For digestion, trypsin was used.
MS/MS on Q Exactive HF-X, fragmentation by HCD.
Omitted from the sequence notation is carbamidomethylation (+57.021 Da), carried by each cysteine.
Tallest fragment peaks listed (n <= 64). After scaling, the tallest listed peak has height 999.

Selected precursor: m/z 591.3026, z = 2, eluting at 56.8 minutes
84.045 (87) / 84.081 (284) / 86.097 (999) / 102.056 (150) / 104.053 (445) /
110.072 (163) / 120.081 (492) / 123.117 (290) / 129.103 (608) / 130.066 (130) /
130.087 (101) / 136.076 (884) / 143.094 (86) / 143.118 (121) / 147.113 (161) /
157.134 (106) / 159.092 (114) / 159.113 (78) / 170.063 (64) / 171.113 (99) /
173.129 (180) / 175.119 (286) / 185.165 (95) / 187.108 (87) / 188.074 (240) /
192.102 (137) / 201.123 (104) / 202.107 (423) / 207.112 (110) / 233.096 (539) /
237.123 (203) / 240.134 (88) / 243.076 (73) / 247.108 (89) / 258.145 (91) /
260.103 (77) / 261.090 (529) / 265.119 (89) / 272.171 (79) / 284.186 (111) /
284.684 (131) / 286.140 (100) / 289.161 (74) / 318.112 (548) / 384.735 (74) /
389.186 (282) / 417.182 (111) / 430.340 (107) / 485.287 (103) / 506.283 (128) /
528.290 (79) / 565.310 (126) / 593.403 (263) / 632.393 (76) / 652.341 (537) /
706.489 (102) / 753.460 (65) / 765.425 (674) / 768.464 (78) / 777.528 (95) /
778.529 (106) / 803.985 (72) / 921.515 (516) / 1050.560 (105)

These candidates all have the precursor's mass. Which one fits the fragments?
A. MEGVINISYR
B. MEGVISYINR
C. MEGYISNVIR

Choice B (MEGVISYINR). Matched b and y ion counts: 8 for A, 10 for B and 5 for C.

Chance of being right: 0.99
Explained peaks:
- immonium L/I, 86.097
- immonium Y, 136.076
- y6, 765.425
- b3, 318.112
- a2, 233.096
- y5, 652.341
- b2, 261.090
- y8, 921.515
- immonium M, 104.053
- y1, 175.119
- a4, 389.186
- internal-IS-28, 173.129
- immonium E, 102.056
- y4, 565.310
- b4, 417.182
- y9, 1050.560
- internal-IS, 201.123
- internal-EGV, 286.140
- immonium E-18, 84.045
- y2, 289.161